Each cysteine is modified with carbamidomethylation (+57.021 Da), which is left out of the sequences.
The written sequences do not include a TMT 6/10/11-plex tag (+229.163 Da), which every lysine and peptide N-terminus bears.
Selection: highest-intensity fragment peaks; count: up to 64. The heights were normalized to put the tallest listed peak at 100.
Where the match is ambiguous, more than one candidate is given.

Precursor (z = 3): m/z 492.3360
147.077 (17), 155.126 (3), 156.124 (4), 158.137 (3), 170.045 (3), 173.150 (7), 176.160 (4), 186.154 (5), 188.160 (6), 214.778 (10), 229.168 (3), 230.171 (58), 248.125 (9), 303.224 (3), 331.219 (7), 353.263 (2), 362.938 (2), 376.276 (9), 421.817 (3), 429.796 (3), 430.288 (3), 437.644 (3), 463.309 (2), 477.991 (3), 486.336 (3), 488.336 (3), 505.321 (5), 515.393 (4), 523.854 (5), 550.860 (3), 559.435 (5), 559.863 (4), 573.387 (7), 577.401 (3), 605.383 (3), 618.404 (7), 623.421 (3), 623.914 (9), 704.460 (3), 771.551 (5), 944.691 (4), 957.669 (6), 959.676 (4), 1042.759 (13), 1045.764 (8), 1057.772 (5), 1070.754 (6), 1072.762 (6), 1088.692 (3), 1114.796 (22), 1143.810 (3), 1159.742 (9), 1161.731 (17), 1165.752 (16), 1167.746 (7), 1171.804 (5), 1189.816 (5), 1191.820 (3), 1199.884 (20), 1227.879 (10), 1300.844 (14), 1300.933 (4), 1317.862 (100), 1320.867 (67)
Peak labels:
ion	m/z
y_1 +Q	147.077
y_2 +T	248.125
b_2 +KK	944.691
b_3 +L	1057.772
b_4 +G	1114.796
b_5 +L	1227.879
a_1	559.435
a_5	1199.884
p-H2O^3	486.336
cleaved tag	230.171
First choice: KKLGLTQ
Match probability: 90%
Alternative assignments: -
Modifications: only the fixed ones; Precursor mass error: +0.7 ppm; Explained intensity: 25%; Bonds covered: 5 of 6; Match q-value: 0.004; From protein: Solute carrier family 25 member 3 (SLC25A3, Q00325); Location: 356-362

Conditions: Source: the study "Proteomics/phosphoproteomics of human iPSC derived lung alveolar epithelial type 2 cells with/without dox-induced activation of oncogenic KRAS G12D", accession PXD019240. The origin of the sample is Homo sapiens. Experimental condition: strain: iPSC line with NKX2-1 GFP and SFTPC tdTomato reporters; material: iPSC-derived alveolar epithelial type 2 cells; genotype: doxycycline-inducible KRAS G12D in AAVS1; extract: whole proteome; tmt mix: doxycycline vs vehicle. Proteins were proteolysed with trypsin. Spectra were acquired on Q Exactive HF-X. Peaks come from MaxQuant's processed lists, in which most multiply charged fragments are given as 1+.